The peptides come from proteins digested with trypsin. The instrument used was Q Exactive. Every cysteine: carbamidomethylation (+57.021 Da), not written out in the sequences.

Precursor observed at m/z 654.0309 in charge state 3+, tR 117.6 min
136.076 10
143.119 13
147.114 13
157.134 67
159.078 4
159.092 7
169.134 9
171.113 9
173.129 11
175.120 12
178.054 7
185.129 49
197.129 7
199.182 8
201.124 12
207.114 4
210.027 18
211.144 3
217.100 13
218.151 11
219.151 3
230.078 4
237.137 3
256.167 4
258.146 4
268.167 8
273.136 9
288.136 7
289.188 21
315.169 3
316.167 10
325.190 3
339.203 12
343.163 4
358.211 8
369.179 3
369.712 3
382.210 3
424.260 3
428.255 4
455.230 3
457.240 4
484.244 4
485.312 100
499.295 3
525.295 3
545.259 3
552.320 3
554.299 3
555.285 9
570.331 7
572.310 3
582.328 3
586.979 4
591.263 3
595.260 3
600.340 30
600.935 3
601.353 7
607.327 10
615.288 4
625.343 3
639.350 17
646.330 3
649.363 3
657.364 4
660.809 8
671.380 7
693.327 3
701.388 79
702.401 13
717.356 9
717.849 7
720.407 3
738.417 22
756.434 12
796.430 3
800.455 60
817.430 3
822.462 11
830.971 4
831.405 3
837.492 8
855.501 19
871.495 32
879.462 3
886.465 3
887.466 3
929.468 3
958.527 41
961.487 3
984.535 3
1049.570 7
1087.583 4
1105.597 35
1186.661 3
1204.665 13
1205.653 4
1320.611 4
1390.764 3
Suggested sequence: ALAGSGISVVFSAVTDPVAAK
Certainty: confident
Molecular formula: C88H146N22O28
Theoretical neutral mass: 1959.0677 Da
Bonds covered: 16 of 20
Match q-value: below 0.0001
What each peak is: 143.119 (int GI-CO); 147.114 (y1); 157.134 (a2); 159.078 (int SA); 169.134 (int PV-CO); 171.113 (int GI); 185.129 (b2); 197.129 (int PV); 201.124 (y2-NH3); 218.151 (y2); 256.167 (b3); 258.146 (int SGI); 268.167 (int PVA); 289.188 (y3); 315.169 (int GSGI); 339.203 (int PVAA); 382.210 (b5-H2O); 457.240 (b6); 485.312 (y5); 552.320 (b7-H2O); 570.331 (b7); 582.328 (y6-H2O); 600.340 (y6); 639.350 (b8-H2O); 657.364 (b8); 701.388 (y7); 738.417 (b9-H2O); 756.434 (b9); 800.455 (y8); 837.492 (b10-H2O); 855.501 (b10); 871.495 (y9); 958.527 (y10); 1087.583 (y11-H2O); 1105.597 (y11); 1186.661 (y12-H2O); 1204.665 (y12); 1390.764 (y14)